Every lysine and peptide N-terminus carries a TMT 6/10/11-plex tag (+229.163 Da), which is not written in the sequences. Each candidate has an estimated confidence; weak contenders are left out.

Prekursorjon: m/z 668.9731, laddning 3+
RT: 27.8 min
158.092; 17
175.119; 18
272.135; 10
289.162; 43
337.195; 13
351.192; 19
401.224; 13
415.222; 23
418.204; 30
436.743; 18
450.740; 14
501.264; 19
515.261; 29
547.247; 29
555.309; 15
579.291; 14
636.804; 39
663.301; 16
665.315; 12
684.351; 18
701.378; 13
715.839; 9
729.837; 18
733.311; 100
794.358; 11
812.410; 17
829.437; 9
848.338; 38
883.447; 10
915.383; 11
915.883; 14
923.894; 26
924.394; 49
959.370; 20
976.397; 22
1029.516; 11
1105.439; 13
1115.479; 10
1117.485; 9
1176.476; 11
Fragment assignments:
175.119  y1 +R
289.162  y3 +GG
418.204  y4 +E
547.247  y5 +E
733.311  y7 +GE
848.338  y8 +D
976.397  y9 +Q
1105.439  y10 +E
1176.476  y11 +A
701.378  b4
351.192  b4²⁺
829.437  b5 +Q
415.222  b5²⁺
450.740  b6²⁺ +A
1029.516  b7 +E
515.261  b7²⁺
579.291  b8²⁺ +Q
636.804  b9²⁺ +D
665.315  b10²⁺ +G
729.837  b11²⁺ +E
794.358  b12²⁺ +E
158.092  y1-NH3
272.135  y3-NH3
959.370  y9-NH3
555.309  b3-NH3
684.351  b4-NH3
812.410  b5-NH3
883.447  b6-NH3
663.301  precursor-NH3³⁺
Peptide matches: {"GREEQAEQDGEEEGGR": "99%"}
Mods: only the fixed ones
Calculated mass: 2003.8983 Da
Error: -0.4 ppm
Explained intensity: 77%
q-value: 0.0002

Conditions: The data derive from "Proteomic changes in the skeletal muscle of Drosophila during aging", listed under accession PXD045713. The sample was taken from Drosophila melanogaster. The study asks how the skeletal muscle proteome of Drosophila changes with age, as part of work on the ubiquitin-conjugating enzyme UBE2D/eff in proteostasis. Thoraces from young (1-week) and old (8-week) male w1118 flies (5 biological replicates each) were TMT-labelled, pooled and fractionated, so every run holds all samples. Sample details: run type: fraction series; strain: w1118; material: thorax (skeletal muscle), male; mixed conditions: age 1 week and 8 weeks; fraction: 10. The digest was prepared with trypsin. Recorded with HCD fragmentation (instrument: Orbitrap Fusion).